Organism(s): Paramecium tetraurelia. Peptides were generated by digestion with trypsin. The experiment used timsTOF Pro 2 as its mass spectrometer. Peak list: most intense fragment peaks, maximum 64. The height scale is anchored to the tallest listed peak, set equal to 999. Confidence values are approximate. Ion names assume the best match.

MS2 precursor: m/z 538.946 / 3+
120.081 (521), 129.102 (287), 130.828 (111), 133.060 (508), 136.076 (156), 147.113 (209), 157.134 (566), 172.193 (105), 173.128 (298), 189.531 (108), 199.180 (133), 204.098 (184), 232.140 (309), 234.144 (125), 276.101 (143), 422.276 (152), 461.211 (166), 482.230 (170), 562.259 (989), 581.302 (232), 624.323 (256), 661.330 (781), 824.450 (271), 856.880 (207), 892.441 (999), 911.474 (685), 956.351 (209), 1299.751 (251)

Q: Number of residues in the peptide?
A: 15 residues in total.

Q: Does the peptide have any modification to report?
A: Nope.

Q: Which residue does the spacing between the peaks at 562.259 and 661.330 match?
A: The spacing comes out at 99.071. That corresponds to valine (V), residue mass 99.068.

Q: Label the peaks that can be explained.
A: 129.102 = a(2) | 136.076 = imm. Y | 232.140 = y(2) | 461.211 = y(4) | 482.230 = b(5) | 562.259 = y(5) | 581.302 = b(6) | 624.323 = y(11)²⁺ | 661.330 = y(6)

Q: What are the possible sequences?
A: {"VGPNNVPYIVTNDGR": "99%"}

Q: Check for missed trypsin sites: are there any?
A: The peptide contains none.

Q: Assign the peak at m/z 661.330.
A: Ion: y(6). m/z: 661.330. Corresponds to the last 6 residues (VTNDGR), charge 1+.

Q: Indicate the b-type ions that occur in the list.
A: b5 and b6.